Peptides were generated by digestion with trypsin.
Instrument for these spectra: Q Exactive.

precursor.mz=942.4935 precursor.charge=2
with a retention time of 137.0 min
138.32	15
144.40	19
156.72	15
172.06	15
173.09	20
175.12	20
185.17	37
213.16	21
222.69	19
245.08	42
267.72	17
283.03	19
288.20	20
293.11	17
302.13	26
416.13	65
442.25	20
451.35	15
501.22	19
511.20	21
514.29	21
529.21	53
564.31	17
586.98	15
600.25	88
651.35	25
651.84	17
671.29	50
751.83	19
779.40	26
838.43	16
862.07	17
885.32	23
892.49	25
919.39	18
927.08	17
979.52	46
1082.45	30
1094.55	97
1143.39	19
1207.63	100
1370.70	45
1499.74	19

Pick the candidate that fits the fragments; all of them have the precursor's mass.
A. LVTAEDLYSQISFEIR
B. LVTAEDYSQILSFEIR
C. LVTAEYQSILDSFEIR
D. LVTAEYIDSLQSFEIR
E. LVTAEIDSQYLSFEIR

Candidate D. b and y ion matches: 10 for A, 8 for B, 9 for C, 13 for D and 8 for E.

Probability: 0.99
Annotation: int(TA) at 173.09, y1 at 175.12, a2 at 185.17, b2 at 213.16, y2 at 288.20, int(EY) at 293.11, int(TAE) at 302.13, b5 at 514.29, y4 at 564.31, y5 at 651.35, y6 at 779.40, y7 at 892.49, y8 at 979.52, y9 at 1094.55, y10 at 1207.63, y11 at 1370.70, y12 at 1499.74